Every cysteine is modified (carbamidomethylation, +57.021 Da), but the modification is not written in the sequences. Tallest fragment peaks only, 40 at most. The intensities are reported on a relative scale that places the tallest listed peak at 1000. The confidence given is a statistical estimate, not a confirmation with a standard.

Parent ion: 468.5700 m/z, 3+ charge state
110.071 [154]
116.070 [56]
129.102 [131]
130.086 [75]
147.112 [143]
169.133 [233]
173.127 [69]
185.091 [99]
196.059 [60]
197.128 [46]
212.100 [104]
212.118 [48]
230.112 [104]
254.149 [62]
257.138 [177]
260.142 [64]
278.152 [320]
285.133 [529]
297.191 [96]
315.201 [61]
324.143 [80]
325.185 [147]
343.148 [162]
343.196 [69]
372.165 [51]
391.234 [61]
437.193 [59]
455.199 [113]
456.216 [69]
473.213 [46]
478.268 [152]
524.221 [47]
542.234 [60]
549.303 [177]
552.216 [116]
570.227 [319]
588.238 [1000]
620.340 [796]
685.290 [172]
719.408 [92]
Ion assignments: {"588.24": "b5", "620.34": "y6", "285.13": "b2", "278.15": "y2", "570.23": "b5-H2O", "169.13": "internal PV-CO", "257.14": "a2", "549.30": "y5", "685.29": "b6", "343.15": "b6++", "110.07": "Imm-H", "478.27": "y4", "147.11": "y1", "129.10": "y1-H2O", "455.20": "b4-H2O", "212.10": "internal AAS-H2O", "230.11": "internal AAS", "719.41": "y7", "130.09": "y1-NH3", "343.20": "internal AASI", "260.14": "y2-H2O", "391.23": "y3", "372.17": "b3", "473.21": "b4", "197.13": "internal PV"}
Best match: HFSTDPVAASIMK, 99%
Molecular formula: C62H98N16O19S | Monoisotopic mass: 1402.6915 Da | Error: -2.4 ppm | Cleavages seen: 11 of 12 | Protein: UBX domain-containing protein 6 (UBXN6, Q9BZV1)

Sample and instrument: The analysed material came from Homo sapiens. The method of fragmentation was HCD.